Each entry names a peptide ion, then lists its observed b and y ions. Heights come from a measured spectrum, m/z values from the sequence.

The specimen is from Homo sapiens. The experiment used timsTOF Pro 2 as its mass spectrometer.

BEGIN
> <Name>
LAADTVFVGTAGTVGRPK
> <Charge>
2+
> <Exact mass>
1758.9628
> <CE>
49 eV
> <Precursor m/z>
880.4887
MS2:
371.193: 0.062 "b4"
457.288: 0.559 "y4"
472.240: 0.814 "b5"
571.309: 0.503 "b6"
657.404: 0.345 "y6"
714.426: 0.414 "y7"
718.377: 0.497 "b7"
785.463: 0.455 "y8"
886.510: 0.297 "y9"
943.532: 1.000 "y10"
1042.600: 0.552 "y11"
1189.669: 0.062 "y12"
1288.737: 0.303 "y13"
1389.785: 0.297 "y14"
END

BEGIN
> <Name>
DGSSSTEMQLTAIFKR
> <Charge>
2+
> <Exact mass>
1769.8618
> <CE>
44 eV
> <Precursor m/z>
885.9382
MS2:
260.088: 0.331 "b3"
303.214: 0.507 "y2"
347.120: 0.514 "b4"
450.282: 0.641 "y3"
535.199: 0.437 "b6"
563.366: 0.852 "y4"
634.404: 0.613 "y5"
664.242: 0.444 "b7"
735.451: 1.000 "y6"
795.283: 0.416 "b8"
848.535: 0.739 "y7"
1036.425: 0.232 "b10"
1107.634: 0.753 "y9"
1236.677: 0.063 "y10"
1321.594: 0.077 "b13"
1337.725: 0.176 "y11"
1424.757: 0.951 "y12"
END

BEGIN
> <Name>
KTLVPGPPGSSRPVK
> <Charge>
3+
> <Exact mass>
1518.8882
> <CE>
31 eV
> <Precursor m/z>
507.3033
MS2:
414.240: 0.599 "y8^2+"
442.302: 0.437 "b4"
462.767: 0.665 "y9^2+"
491.277: 0.497 "y10^2+"
539.804: 0.587 "y11^2+"
586.367: 0.395 "y5"
589.338: 0.479 "y12^2+"
596.377: 1.000 "b6"
673.399: 0.491 "y6"
693.429: 0.245 "b7"
730.421: 0.389 "y7"
827.473: 0.725 "y8"
924.526: 0.228 "y9"
981.548: 0.389 "y10"
1078.600: 0.461 "y11"
END

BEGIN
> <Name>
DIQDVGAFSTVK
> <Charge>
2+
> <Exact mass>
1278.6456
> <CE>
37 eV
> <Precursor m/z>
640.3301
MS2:
357.177: 0.487 "b3"
434.261: 0.406 "y4"
472.204: 0.595 "b4"
581.329: 0.292 "y5"
652.366: 1.000 "y6"
699.331: 0.600 "b7"
709.388: 0.697 "y7"
808.456: 0.692 "y8"
846.399: 0.530 "b8"
923.483: 0.378 "y9"
1034.479: 0.286 "b10"
1051.542: 0.222 "y10"
END

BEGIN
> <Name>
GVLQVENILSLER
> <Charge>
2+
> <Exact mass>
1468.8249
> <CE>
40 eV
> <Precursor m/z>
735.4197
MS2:
398.240: 0.595 "b4"
497.308: 0.534 "b5"
504.278: 0.901 "y4"
617.362: 0.198 "y5"
730.446: 0.359 "y6"
740.394: 0.573 "b7"
844.489: 0.412 "y7"
853.478: 0.504 "b8"
973.531: 0.450 "y8"
1072.600: 1.000 "y9"
1200.658: 0.084 "y10"
1313.742: 0.076 "y11"
END

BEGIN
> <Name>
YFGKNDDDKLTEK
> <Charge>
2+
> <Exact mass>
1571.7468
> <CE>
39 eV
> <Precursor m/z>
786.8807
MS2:
368.160: 0.695 "b3"
377.203: 0.756 "y3"
490.287: 0.988 "y4"
496.255: 0.720 "b4"
618.382: 0.988 "y5"
733.409: 0.512 "y6"
840.352: 0.415 "b7"
955.379: 0.915 "b8"
963.463: 0.110 "y8"
1077.506: 0.805 "y9"
1083.474: 0.537 "b9"
1196.558: 0.378 "b10"
1205.601: 1.000 "y10"
1262.622: 0.256 "y11"
END

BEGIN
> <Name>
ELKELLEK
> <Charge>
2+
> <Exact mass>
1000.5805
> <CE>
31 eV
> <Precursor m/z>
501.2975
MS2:
243.134: 0.637 "b2"
276.155: 0.548 "y2"
389.239: 0.601 "y3"
500.271: 0.357 "b4"
502.324: 0.482 "y4"
613.356: 1.000 "b5"
726.440: 0.619 "b6"
759.461: 0.452 "y6"
855.482: 0.708 "b7"
END

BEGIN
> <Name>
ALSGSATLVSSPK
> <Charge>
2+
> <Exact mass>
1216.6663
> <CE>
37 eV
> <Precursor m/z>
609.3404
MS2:
244.166: 0.912 "y2"
272.160: 0.743 "b3"
331.198: 0.620 "y3"
418.230: 0.823 "y4"
517.298: 0.796 "y5"
588.299: 0.743 "b7"
630.382: 0.628 "y6"
731.430: 1.000 "y7"
802.467: 0.478 "y8"
889.499: 0.628 "y9"
946.520: 0.301 "y10"
1033.552: 0.841 "y11"
END

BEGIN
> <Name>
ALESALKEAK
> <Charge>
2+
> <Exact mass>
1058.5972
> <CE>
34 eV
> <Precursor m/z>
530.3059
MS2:
475.287: 0.131 "y4"
588.372: 0.500 "y5"
659.409: 0.964 "y6"
746.441: 1.000 "y7"
842.462: 0.440 "b8"
875.483: 0.667 "y8"
988.567: 0.488 "y9"
END

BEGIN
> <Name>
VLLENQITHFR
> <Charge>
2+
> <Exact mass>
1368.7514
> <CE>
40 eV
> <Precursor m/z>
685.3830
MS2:
322.187: 0.734 "y2"
326.244: 0.848 "b3"
455.286: 0.288 "b4"
459.246: 0.796 "y3"
560.294: 0.796 "y4"
569.329: 0.237 "b5"
673.378: 0.593 "y5"
697.388: 0.401 "b6"
801.437: 0.610 "y6"
810.472: 0.254 "b7"
911.520: 0.446 "b8"
915.480: 0.927 "y7"
1044.522: 1.000 "y8"
1048.579: 0.322 "b9"
1157.606: 0.525 "y9"
1270.690: 0.198 "y10"
END

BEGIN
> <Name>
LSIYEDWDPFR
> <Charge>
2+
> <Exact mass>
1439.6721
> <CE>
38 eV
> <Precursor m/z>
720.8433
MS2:
419.240: 0.675 "y3"
534.267: 0.470 "y4"
720.346: 0.803 "y5"
721.340: 0.393 "b6"
835.373: 0.325 "y6"
964.416: 1.000 "y7"
1127.479: 0.718 "y8"
END

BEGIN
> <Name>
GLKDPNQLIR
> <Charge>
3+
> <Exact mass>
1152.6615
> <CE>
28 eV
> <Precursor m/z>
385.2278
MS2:
288.203: 1.000 "y2"
299.208: 0.578 "b3"
370.724: 0.796 "y6^2+"
401.287: 0.753 "y3"
414.235: 0.528 "b4"
492.285: 0.726 "y8^2+"
511.287: 0.416 "b5"
529.346: 0.423 "y4"
643.389: 0.852 "y5"
740.441: 0.542 "y6"
855.468: 0.514 "y7"
END

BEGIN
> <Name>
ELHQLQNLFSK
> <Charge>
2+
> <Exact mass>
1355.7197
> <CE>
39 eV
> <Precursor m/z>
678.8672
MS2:
380.193: 0.476 "b3"
381.213: 0.619 "y3"
494.297: 0.317 "y4"
508.251: 0.230 "b4"
621.336: 0.500 "b5"
736.399: 1.000 "y6"
749.394: 0.627 "b6"
849.483: 0.643 "y7"
863.437: 0.357 "b7"
976.521: 0.707 "b8"
977.541: 0.365 "y8"
1114.600: 0.198 "y9"
END

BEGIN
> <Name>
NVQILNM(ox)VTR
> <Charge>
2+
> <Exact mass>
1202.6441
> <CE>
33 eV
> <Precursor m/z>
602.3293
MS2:
214.119: 0.663 "b2"
342.177: 0.095 "b3"
375.235: 0.610 "y3"
455.261: 0.853 "b4"
522.270: 0.853 "y4"
636.313: 0.863 "y5"
749.397: 0.916 "y6"
829.424: 1.000 "b7"
862.482: 0.684 "y7"
990.540: 0.947 "y8"
END